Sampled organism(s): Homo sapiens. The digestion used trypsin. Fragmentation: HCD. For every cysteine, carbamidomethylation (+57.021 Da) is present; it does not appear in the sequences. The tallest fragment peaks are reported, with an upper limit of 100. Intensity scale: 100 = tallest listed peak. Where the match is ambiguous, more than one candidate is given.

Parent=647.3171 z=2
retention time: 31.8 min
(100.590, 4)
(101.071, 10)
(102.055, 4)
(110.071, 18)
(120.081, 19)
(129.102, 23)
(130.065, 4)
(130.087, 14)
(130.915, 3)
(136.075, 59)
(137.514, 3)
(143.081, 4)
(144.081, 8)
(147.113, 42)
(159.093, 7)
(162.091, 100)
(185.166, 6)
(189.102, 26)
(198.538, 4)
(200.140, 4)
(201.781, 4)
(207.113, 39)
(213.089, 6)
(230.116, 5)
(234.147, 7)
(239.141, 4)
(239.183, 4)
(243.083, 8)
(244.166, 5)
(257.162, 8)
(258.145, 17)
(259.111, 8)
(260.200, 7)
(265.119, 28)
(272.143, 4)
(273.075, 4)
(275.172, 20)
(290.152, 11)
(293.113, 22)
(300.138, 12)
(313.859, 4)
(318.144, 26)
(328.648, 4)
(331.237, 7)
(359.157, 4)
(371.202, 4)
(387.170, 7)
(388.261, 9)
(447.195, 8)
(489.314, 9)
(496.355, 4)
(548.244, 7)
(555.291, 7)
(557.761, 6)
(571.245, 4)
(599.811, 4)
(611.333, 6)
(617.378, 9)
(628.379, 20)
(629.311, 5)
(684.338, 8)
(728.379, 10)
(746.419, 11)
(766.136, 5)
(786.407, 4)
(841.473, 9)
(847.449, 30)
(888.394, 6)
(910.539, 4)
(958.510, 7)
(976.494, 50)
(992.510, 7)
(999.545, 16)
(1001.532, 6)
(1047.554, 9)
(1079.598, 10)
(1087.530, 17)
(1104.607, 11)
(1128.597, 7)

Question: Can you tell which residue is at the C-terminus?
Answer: Lysine, symbol K.

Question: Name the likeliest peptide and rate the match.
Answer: [+42.0106]-FQETEQTIQK
Probability: 99%

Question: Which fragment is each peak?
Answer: 101.071 = immonium Q, 102.055 = immonium E, 120.081 = immonium F, 129.102 = y1-H2O, 130.087 = y1-NH3, 147.113 = y1, 162.091 = a1, 230.116 = internal QT, 257.162 = y2-H2O, 258.145 = y2-NH3, 275.172 = y2, 290.152 = a2, 300.138 = b2-H2O, 318.144 = b2, 359.157 = internal QET, 388.261 = y3, 447.195 = b3, 548.244 = b4, 728.379 = y6-H2O, 847.449 = y7, 976.494 = y8, 1087.530 = y9-NH3

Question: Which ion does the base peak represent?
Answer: The ion a1 gives the peak at m/z 162.091; it corresponds to the first residue (F), charge 1+, minus CO.